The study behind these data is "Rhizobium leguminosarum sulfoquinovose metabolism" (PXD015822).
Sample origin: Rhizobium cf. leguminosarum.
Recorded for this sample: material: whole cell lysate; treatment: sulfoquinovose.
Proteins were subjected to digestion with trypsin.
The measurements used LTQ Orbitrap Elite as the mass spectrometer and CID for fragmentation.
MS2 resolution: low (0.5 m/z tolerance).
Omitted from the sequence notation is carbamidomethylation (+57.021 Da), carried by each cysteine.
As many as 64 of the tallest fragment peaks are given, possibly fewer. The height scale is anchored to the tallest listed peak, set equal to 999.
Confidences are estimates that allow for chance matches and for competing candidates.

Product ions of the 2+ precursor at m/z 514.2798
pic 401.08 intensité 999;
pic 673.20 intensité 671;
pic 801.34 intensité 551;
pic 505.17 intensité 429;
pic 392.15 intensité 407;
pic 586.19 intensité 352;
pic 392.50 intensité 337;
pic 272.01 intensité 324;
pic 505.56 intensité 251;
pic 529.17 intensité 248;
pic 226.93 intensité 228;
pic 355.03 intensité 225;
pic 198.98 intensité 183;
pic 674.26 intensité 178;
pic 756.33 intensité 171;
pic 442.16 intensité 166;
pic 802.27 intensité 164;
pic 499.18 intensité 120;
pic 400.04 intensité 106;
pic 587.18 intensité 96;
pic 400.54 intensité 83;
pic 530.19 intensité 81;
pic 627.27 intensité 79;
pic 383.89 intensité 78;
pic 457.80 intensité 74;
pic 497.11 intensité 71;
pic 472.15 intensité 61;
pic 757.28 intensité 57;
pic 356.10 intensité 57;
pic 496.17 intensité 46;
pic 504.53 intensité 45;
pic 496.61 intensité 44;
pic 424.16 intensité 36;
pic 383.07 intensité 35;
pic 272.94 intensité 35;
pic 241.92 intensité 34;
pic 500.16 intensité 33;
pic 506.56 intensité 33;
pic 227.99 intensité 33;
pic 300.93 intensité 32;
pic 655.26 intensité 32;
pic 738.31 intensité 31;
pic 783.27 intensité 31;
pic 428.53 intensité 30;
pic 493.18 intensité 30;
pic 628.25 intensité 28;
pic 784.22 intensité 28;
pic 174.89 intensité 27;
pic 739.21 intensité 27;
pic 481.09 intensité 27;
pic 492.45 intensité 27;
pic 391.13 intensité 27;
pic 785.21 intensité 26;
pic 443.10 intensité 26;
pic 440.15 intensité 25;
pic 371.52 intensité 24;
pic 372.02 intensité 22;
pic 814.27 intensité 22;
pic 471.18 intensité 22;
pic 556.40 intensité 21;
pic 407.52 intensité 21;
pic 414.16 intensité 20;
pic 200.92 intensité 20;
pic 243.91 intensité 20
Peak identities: y2 at 272.01 | y3 at 401.08 | y4 at 472.15 | y5 at 529.17 | y6 at 586.19 | y7 at 673.20 | y8 at 801.34 | b2 at 226.93 | b3 at 355.03 | b4 at 442.16 | b5 at 499.18 | b7 at 627.27 | b8 at 756.33 | y3-18 at 383.07 | y7-18 at 655.26 | y8-18 at 783.27 | b4-18 at 424.16 | b5-18 at 481.09 | b8-18 at 738.31 | a2 at 198.98 | a4 at 414.16 | a5 at 471.18 | precursor-18^2+ at 505.17 | b3 isotope at 356.10 | b4 isotope at 443.10 | b5 isotope at 500.16 | y5 isotope at 530.19 | y6 isotope at 587.18 | b7 isotope at 628.25 | y7 isotope at 674.26 | b8 isotope at 757.28 | y8 isotope at 802.27
Proposed peptide: LLQSGGAEPR (99%)
Formula: C43H74N14O15
Mass error: -0.7 ppm
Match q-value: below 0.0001
Precursor neutral mass: 1026.545 Da